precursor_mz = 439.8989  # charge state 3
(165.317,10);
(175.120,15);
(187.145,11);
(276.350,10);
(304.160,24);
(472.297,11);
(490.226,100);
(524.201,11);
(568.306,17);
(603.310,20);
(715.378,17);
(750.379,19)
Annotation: 175.120 is y_1 +R | 304.160 is y_2 +E | 490.226 is y_4 +GE | 603.310 is y_5 +L | 750.379 is y_6 +F | 568.306 is b_5 | 715.378 is b_6 +F
First choice: LKNPDFLGEER (secure, 99%)
PTMs: none; Chemical formula: C58H92N16O19; Precursor error: +1.8 ppm; Matched intensity: 80%; Bond coverage: 5 of 10; Measured neutral mass: 1316.675 Da; Residues whose order the peaks leave open: L1-D5, G8-E9

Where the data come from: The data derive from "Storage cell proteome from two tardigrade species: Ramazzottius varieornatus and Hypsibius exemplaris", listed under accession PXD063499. Species listed for the study: Ramazzottius varieornatus and Hypsibius exemplaris. The sample: material: storage cells; treatment: starved 48 h. Protein digestion was performed with trypsin. The mass spectrometer used was Orbitrap Exploris 480, with HCD as the fragmentation method.